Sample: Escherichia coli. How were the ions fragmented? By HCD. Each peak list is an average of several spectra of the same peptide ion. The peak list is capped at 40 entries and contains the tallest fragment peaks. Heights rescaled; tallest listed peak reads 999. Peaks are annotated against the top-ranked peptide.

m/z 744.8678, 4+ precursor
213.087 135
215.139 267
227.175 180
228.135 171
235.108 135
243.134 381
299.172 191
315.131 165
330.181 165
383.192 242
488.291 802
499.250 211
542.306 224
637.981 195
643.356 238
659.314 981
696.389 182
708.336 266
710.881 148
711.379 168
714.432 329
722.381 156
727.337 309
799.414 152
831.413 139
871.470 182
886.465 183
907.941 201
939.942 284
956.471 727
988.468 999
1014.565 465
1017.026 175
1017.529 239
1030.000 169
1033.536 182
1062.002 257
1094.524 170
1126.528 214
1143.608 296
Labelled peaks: internal NAL = 299.17 | internal ENA = 315.13 | b(5) = 499.25 | y(16)^3 = 659.31 | y(17)^3 = 708.34 | y(11)^2 = 722.38 | y(13)-64^2 = 799.41 | y(13)^2 = 831.41 | y(15)-64^2 = 907.94 | y(15)^2 = 939.94 | y(16)-64^2 = 956.47 | y(16)^2 = 988.47 | y(17)-64^2 = 1030.00 | y(17)^2 = 1062.00 | y(18)-64^2 = 1094.52 | y(18)^2 = 1126.53
Top candidate: ALENALLEFPGC[+57.0215]AM[+15.9949]VISHDRWFLDR
Match probability: 90%
Also possible: none
Modifications: carbamidomethylation on C12 and oxidation on M14
Molecular formula: C133H202N36O38S2
Explained intensity: 47%
Cleavages seen: 7 of 24